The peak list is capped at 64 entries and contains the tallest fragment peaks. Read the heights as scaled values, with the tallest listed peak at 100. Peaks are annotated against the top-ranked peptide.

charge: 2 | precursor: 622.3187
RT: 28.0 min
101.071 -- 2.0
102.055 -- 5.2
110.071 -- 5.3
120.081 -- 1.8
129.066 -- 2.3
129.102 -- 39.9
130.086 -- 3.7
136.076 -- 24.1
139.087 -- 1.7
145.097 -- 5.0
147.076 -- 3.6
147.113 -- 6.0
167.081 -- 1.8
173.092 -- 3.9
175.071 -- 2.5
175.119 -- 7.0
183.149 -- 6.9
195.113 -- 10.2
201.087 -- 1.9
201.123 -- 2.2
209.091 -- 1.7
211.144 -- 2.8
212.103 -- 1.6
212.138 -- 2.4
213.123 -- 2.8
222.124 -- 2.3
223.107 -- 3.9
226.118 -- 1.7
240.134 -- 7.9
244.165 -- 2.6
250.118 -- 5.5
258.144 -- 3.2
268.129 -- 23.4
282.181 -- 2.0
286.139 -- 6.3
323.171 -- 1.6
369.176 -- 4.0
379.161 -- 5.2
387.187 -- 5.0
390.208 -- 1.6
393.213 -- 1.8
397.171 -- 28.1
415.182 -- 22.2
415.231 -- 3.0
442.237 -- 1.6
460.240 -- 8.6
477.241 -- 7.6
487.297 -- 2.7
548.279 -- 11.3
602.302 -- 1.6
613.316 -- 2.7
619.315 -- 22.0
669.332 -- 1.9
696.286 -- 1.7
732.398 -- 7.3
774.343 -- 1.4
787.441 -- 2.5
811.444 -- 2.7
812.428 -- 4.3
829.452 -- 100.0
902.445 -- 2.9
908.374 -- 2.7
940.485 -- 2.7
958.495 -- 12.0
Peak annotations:
175.119: y1
390.208: y3
477.241: y4
548.279: y5
619.315: y6
732.398: y7
829.452: y8
415.231: y8^2
958.495: y9
286.139: b2
415.182: b3
811.444: y8-18
812.428: y8-17
940.485: y9-18
268.129: b2-18
397.171: b3-18
258.144: a2
387.187: a3
613.316: prec-18^2
183.149: int PI-28
211.144: int PI
282.181: int PIA
102.055: Imm-E
Assignment: [Formyl]-EKEPIAASTNR
ID confidence: moderate, 70%
Other possibilities: EK[Formyl]EPIAASTNR [very weak, 20%]
Same sequence; the site is what is uncertain.
Organism: Homo sapiens

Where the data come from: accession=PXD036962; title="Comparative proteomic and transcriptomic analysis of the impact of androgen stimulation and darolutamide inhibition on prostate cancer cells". Organism: Homo sapiens. Recorded for this sample: strain: VCaP; material: prostate cancer cell line. Proteins were digested with trypsin. Measured on Q Exactive Plus (HCD).